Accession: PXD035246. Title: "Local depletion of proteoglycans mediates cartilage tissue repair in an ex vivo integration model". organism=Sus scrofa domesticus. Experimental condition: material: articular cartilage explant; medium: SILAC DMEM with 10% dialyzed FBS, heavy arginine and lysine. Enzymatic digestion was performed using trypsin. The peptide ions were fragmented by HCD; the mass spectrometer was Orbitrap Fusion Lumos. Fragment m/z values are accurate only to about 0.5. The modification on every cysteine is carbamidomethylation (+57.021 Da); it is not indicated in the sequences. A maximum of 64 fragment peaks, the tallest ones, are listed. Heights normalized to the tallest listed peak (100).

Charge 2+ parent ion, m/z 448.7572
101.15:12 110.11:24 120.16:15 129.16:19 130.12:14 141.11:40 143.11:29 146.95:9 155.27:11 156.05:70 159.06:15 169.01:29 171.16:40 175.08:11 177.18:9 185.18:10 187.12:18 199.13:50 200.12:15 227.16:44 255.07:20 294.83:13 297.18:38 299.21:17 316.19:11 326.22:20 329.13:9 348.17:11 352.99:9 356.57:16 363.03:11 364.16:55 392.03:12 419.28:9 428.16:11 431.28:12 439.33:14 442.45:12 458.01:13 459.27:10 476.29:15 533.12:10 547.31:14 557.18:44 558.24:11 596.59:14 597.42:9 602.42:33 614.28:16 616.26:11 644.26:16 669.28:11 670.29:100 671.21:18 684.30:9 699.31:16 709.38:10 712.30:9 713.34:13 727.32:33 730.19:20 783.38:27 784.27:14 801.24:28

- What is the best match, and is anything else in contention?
  ILIEENR[Label:13C(6)15N(4)]
Conf.: 99%

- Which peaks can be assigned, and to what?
  185.18 -> y1 | 199.13 -> a2 | 227.16 -> b2 | 299.21 -> y2 | 428.16 -> y3 | 557.18 -> y4 | 558.24 -> y4 13C | 670.29 -> y5 | 671.21 -> y5 13C | 712.30 -> b6 | 783.38 -> y6 | 784.27 -> y6 13C

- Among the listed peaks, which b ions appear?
  b2 and b6.

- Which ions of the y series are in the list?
  y1, y2, y3, y4, y5 and y6.

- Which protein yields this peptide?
  procollagen-lysine 5-dioxygenase (PLOD3, A0A8D0LU91), residues 411 to 417; it is shared, with other genes numbering 3.